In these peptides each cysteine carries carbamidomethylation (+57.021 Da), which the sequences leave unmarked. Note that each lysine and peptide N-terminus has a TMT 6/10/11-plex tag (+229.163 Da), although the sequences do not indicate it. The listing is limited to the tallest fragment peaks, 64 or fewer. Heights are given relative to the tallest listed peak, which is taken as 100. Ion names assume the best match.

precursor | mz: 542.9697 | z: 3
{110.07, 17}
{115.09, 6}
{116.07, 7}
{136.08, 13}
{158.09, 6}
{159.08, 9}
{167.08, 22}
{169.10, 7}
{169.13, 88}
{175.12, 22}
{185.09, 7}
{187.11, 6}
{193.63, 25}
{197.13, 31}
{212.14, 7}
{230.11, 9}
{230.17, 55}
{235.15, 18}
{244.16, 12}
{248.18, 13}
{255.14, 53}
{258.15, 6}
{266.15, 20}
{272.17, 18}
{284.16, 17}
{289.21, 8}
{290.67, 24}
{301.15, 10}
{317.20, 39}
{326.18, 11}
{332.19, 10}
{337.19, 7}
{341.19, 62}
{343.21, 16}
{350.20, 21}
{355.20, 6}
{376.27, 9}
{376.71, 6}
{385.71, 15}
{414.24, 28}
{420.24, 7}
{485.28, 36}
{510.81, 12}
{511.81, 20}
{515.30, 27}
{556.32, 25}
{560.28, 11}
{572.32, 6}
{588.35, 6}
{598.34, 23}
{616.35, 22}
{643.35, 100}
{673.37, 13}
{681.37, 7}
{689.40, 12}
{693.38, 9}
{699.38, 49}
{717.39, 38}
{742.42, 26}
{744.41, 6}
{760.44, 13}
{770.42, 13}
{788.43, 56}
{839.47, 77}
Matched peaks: y1-NH3 at 158.09; int SA at 159.08; int AP at 169.10; int PV-CO at 169.13; y1 at 175.12; int VS at 187.11; int PV at 197.13; int SAA at 230.11; whole tag at 230.17; y2-NH3 at 255.14; int PVS-H2O at 266.15; y2 at 272.17; int PVS at 284.16; a1 at 289.21; int SAAA at 301.15; b1 at 317.20; y3-NH3 at 326.18; y3 at 343.21; int APVS at 355.20; y4 at 414.24; y9 2+ at 420.24; y5 at 485.28; b3 at 515.30; y6 at 556.32; a4 at 588.35; b4-H2O at 598.34; b4 at 616.35; y7 at 643.35; a5 at 689.40; b5-H2O at 699.38; b5 at 717.39; y8 at 742.42; a6 at 760.44; b6-H2O at 770.42; b6 at 788.43; y9 at 839.47
Top hit: SPTTTAPVSAAAAPR (confidence 99%)
Elemental formula: C67[13C]4H120N19[15N]O23; Calculated monoisotopic mass: 1625.8940 Da; Backbone bonds with an ion: 13 of 14

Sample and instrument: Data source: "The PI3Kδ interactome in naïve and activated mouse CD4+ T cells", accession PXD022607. Derived from Mus musculus. The protein sample was treated with trypsin for digestion. Instrument: Q Exactive Plus; fragmentation: HCD.